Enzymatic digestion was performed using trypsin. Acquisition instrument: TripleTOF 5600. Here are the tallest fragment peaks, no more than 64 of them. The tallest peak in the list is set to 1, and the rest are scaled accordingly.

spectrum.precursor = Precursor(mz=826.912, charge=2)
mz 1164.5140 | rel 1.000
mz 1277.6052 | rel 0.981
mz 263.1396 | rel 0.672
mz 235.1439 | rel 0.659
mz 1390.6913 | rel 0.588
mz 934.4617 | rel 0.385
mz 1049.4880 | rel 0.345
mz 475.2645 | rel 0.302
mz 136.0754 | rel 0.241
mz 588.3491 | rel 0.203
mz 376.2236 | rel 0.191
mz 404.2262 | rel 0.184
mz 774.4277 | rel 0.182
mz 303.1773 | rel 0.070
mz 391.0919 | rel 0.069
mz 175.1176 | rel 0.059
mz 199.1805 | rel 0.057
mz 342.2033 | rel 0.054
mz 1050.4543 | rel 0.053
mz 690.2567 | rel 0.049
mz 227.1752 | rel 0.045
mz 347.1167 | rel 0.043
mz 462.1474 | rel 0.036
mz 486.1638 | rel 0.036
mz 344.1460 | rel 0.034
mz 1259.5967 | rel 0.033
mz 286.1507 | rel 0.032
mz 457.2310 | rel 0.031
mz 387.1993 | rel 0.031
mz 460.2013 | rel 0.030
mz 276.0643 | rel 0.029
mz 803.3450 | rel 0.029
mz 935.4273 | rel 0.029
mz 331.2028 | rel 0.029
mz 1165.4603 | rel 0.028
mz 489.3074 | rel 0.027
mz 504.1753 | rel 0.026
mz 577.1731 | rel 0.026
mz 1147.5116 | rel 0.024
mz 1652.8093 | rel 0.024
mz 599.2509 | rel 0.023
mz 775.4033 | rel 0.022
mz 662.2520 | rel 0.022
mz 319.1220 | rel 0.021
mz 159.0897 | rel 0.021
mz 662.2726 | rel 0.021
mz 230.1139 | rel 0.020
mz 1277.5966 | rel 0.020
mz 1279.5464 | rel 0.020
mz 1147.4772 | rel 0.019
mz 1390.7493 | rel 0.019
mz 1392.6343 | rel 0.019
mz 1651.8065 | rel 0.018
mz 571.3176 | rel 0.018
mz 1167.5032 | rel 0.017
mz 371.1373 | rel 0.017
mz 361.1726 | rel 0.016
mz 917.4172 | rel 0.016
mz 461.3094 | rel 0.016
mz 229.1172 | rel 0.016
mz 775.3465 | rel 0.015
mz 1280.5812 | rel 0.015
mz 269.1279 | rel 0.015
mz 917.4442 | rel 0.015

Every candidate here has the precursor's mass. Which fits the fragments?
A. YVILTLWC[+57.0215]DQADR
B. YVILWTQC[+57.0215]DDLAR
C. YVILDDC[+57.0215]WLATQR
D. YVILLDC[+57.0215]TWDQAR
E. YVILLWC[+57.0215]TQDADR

Candidate C. Counting the matched b and y ions gives 7 for A, 7 for B, 14 for C, 7 for D and 7 for E.

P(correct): 99%
Labelled peaks: immonium Y (136.08) | immonium W (159.09) | y1 (175.12) | int. IL-CO (199.18) | int. IL (227.18) | int. LD (229.12) | int. TQ (230.11) | a2 (235.14) | b2 (263.14) | int. DC[+57.0215] (276.06) | y2-NH3 (286.15) | y2 (303.18) | int. C[+57.0215]W-CO (319.12) | int. ILD (342.20) | int. LDD (344.15) | int. C[+57.0215]W (347.12) | b3 (376.22) | y3-NH3 (387.20) | int. DDC[+57.0215] (391.09) | y3 (404.23) | int. ILDD (457.23) | int. C[+57.0215]WL (460.20) | int. DC[+57.0215]W (462.15) | y4 (475.26) | b4 (489.31) | int. LDDC[+57.0215] (504.18) | y5-NH3 (571.32) | int. DDC[+57.0215]W (577.17) | y5 (588.35) | y6 (774.43) | y7 (934.46) | y8 (1049.49) | y9-NH3 (1147.48) | y9 (1164.51) | y10-H2O (1259.60) | y10 (1277.60) | y11 (1390.69) | precursor (1652.81)